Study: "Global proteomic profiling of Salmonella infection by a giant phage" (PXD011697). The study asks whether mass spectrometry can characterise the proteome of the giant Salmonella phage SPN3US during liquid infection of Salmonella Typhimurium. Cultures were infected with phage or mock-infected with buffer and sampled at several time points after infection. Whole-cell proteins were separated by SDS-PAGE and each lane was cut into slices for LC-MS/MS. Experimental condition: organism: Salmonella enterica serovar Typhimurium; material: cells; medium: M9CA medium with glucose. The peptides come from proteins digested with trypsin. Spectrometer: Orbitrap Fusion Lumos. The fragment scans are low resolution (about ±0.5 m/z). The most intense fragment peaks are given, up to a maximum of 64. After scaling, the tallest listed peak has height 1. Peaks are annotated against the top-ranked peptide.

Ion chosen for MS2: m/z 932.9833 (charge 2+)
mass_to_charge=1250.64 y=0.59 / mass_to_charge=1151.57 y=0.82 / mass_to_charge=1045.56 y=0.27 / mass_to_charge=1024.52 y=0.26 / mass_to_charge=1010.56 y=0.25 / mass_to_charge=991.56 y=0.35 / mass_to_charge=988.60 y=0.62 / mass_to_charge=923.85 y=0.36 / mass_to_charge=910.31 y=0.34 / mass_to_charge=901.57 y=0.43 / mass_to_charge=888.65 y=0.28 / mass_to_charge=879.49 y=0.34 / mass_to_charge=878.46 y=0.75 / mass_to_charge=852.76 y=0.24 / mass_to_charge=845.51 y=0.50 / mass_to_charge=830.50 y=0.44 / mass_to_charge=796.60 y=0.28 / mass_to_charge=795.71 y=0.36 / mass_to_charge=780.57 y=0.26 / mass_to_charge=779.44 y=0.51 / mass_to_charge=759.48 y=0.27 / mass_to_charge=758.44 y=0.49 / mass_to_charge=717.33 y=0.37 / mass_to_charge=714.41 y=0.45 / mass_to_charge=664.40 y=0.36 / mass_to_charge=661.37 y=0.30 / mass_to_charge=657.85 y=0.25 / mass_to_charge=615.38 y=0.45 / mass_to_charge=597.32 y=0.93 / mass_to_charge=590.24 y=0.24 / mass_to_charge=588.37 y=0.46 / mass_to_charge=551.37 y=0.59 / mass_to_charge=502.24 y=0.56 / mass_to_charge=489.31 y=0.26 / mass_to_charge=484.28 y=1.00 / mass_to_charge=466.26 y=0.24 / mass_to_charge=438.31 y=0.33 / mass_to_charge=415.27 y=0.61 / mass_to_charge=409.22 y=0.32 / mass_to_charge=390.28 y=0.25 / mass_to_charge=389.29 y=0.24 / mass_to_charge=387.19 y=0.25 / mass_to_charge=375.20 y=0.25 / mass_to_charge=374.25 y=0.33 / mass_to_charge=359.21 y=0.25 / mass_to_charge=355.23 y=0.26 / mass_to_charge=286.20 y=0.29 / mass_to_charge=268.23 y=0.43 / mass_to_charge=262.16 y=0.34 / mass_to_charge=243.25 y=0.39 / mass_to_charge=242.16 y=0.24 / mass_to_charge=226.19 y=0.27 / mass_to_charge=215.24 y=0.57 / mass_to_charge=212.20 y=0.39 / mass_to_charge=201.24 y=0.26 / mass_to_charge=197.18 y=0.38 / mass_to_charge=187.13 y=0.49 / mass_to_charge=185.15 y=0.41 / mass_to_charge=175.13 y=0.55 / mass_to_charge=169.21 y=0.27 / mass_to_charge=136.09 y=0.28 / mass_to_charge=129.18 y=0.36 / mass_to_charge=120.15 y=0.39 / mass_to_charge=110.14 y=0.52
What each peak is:
484.28: b5-H2O
597.32: b6-H2O
1151.57: y10
988.60: y9
415.27: b4
1250.64: y11
215.24: b2
502.24: b5
175.13: y1
187.13: a2
588.37: y5
615.38: b6
714.41: b7
830.50: y7
268.23: b3-H2O
901.57: y8
197.18: b2-H2O
717.33: y6
923.85: precursor-H2O 2+
374.25: y3
286.20: b3
136.09: imm Y
387.19: a4
Match: (+26.02)-STAESIVYSALETLAQR (confidence 90%)
PTMs: an acetaldehyde adduct on the N-terminus | Calculated mass: 1863.9578 Da | Explained intensity: 46% | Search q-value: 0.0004 | Order not fixed by the main ion series: S1-T2, T13-L14, A15-Q16